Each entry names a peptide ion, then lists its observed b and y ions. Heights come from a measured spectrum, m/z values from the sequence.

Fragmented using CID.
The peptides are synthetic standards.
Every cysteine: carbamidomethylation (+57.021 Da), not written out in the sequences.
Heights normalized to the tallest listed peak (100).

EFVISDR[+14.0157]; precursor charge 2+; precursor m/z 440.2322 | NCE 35
productMz = 189.135 h = 3 annotation = y1
productMz = 277.118 h = 5 annotation = b2
productMz = 302.177 h = 9 annotation = y5++
productMz = 304.162 h = 8 annotation = y2
productMz = 376.187 h = 8 annotation = b3
productMz = 391.194 h = 100 annotation = y3
productMz = 489.271 h = 3 annotation = b4
productMz = 504.278 h = 40 annotation = y4
productMz = 603.346 h = 10 annotation = y5

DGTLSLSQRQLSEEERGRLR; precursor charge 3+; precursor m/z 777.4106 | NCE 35
productMz = 329.217 h = 50 annotation = y5++
productMz = 393.738 h = 100 annotation = y6++
productMz = 458.260 h = 67 annotation = y7++
productMz = 643.839 h = 17 annotation = b12++
productMz = 686.868 h = 67 annotation = y11++
productMz = 915.512 h = 33 annotation = y7
productMz = 943.964 h = 33 annotation = b17++
productMz = 958.495 h = 17 annotation = b9
productMz = 1022.014 h = 50 annotation = b18++
productMz = 1078.556 h = 67 annotation = b19++
productMz = 1079.588 h = 50 annotation = y18++
productMz = 1415.713 h = 33 annotation = b13
productMz = 1544.755 h = 50 annotation = b14
productMz = 1673.798 h = 17 annotation = b15

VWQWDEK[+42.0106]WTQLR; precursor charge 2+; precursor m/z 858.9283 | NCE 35
productMz = 286.155 h = 16 annotation = b2
productMz = 288.203 h = 22 annotation = y2
productMz = 414.214 h = 31 annotation = b3
productMz = 416.262 h = 37 annotation = y3
productMz = 437.251 h = 2 annotation = y6++
productMz = 501.772 h = 3 annotation = y7++
productMz = 517.309 h = 100 annotation = y4
productMz = 559.285 h = 2 annotation = y8++
productMz = 600.293 h = 20 annotation = b4
productMz = 651.301 h = 1 annotation = b9++
productMz = 652.325 h = 5 annotation = y9++
productMz = 703.389 h = 87 annotation = y5
productMz = 715.320 h = 18 annotation = b5
productMz = 716.354 h = 67 annotation = y10++
productMz = 771.872 h = 2 annotation = b11++
productMz = 809.394 h = 23 annotation = y11++
productMz = 844.362 h = 23 annotation = b6
productMz = 873.494 h = 38 annotation = y6
productMz = 1002.537 h = 39 annotation = y7
productMz = 1014.468 h = 49 annotation = b7
productMz = 1117.564 h = 74 annotation = y8
productMz = 1200.547 h = 49 annotation = b8
productMz = 1301.595 h = 27 annotation = b9
productMz = 1303.643 h = 93 annotation = y9
productMz = 1429.654 h = 24 annotation = b10
productMz = 1431.702 h = 29 annotation = y10
productMz = 1542.738 h = 26 annotation = b11